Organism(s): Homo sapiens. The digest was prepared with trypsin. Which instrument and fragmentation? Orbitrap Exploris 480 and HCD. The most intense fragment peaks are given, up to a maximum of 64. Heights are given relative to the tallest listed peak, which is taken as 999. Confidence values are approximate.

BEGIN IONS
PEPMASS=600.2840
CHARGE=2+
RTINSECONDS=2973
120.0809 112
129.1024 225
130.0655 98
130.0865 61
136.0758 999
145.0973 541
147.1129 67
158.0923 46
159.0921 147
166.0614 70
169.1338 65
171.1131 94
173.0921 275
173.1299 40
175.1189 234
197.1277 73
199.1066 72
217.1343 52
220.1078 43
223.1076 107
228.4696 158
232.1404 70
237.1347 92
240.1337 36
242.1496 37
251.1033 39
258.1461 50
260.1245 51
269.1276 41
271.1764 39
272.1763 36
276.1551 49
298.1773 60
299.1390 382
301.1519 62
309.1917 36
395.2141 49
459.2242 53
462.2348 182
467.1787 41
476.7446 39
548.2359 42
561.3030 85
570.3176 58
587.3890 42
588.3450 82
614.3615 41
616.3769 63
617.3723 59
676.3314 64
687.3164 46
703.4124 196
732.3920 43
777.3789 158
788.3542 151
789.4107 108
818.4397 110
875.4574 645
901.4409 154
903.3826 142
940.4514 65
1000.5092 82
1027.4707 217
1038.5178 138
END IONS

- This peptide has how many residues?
  10 residues long.

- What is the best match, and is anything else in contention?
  {"TASYTDVWEK": "99%"}

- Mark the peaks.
  - y1, 147.11
- y2, 276.16
- y3, 462.23
- y4, 561.30
- y5, 676.33
- y6, 777.38
- y8, 1027.47
- b2, 173.09
- b3, 260.12
- y1-H2O, 129.10
- y1-NH3, 130.09
- y2-H2O, 258.15
- a2, 145.10
- internal SYTD, 467.18
- Y immonium, 136.08
- W immonium, 159.09

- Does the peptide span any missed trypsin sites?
  None were missed.

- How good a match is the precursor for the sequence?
  The calculated m/z comes out at 600.2826, for an error of +2.4 ppm.

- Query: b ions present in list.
  b2 and b3.